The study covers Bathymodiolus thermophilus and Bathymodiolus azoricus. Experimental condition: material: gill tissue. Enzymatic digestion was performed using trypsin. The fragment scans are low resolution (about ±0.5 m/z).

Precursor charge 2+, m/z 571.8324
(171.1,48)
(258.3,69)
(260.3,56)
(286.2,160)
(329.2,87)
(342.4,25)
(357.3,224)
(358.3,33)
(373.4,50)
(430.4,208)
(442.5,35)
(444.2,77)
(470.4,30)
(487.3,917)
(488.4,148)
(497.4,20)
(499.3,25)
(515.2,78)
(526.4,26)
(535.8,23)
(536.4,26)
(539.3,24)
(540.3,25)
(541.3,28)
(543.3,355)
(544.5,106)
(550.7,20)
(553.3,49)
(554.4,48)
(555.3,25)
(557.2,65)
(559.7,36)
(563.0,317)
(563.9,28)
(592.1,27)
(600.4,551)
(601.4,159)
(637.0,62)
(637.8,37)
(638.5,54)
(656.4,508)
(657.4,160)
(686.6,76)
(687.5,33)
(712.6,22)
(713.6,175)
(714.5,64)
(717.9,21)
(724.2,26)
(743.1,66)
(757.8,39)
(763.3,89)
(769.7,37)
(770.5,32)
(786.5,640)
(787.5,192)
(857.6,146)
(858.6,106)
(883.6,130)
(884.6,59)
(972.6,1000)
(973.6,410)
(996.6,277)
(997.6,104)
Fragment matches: 972.6 = y9, 487.3 = y5, 786.5 = y7, 600.4 = y6, 656.4 = b6, 973.6 = y9 13C, 543.3 = b5, 563.0 = precursor-H2O 2+, 996.6 = b10, 357.3 = b4, 430.4 = y4, 787.5 = y7 13C, 713.6 = b7, 657.4 = b6 13C, 286.2 = b3, 601.4 = y6 13C, 488.4 = y5 13C, 857.6 = y8, 883.6 = b9, 544.5 = b5 13C, 997.6 = b10 13C, 329.2 = a4, 258.3 = a3, 714.5 = b7 13C, 884.6 = b9 13C, 260.3 = y2, 373.4 = y3, 171.1 = b2, 358.3 = b4 13C, 770.5 = b8, 470.4 = y5-NH3, 536.4 = y10 2+
Peptide call: AVDAWLGGLIK (99%)
Modifications: none
Molecular formula: C54H87N13O14
Calculated monoisotopic mass: 1141.6495 Da
Precursor error: +0.6 ppm
Intensity explained: 85%
Backbone bonds with an ion: 10 of 10
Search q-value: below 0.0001
Measured neutral mass: 1141.650 Da